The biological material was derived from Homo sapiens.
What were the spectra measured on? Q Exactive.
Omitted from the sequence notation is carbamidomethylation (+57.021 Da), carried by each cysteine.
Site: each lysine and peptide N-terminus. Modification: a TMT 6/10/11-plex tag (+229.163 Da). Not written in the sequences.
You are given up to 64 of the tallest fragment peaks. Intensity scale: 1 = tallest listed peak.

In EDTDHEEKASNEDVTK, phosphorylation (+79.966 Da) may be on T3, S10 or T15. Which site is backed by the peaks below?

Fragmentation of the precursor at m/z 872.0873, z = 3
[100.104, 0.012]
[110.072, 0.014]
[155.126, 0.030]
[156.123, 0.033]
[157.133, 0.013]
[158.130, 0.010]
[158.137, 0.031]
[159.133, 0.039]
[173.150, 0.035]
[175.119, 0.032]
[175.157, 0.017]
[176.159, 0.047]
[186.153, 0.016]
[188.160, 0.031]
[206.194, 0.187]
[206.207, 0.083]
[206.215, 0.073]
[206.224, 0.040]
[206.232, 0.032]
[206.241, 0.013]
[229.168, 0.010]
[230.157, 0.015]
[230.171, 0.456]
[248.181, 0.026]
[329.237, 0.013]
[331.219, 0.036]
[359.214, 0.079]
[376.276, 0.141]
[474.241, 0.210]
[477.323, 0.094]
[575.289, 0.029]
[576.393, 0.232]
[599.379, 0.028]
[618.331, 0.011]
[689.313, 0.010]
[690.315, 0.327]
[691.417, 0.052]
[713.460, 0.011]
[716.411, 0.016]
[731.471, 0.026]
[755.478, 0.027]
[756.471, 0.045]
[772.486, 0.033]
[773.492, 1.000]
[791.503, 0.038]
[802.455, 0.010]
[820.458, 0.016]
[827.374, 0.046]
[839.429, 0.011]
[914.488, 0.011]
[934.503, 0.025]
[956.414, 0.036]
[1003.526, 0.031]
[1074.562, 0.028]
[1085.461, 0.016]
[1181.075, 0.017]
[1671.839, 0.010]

The modification is placed on S10, which gives EDTDHEEKAS(ph)NEDVTK. S10 fits y_2 at 477.323, y_3 at 576.393 and y_4 at 691.417; the alternative, T15, fails to. The observation of b_4 at 690.315, b_5 at 827.374 and b_6 at 956.414 is consistent with S10 and inconsistent with T3.

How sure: firm, 99%
Assigned peaks: tag ion = 230.171, b_4 = 690.315, y_3 = 576.393, b_2 = 474.241, y_1 = 376.276, y_2 = 477.323, b_1 = 359.214, y_4 = 691.417, b_5 = 827.374, a_1 = 331.219, b_6 = 956.414, y_7-H3PO4 = 1003.526, b_3 = 575.289, y_8-H3PO4 = 1074.562, y_6 = 934.503, y_5 = 820.458, b_7 = 1085.461, y_9-H3PO4^2 = 716.411, y_2-H2O^2 = 230.157, imm. H = 110.072, p-H3PO4^3 = 839.429, y_5-H2O = 802.455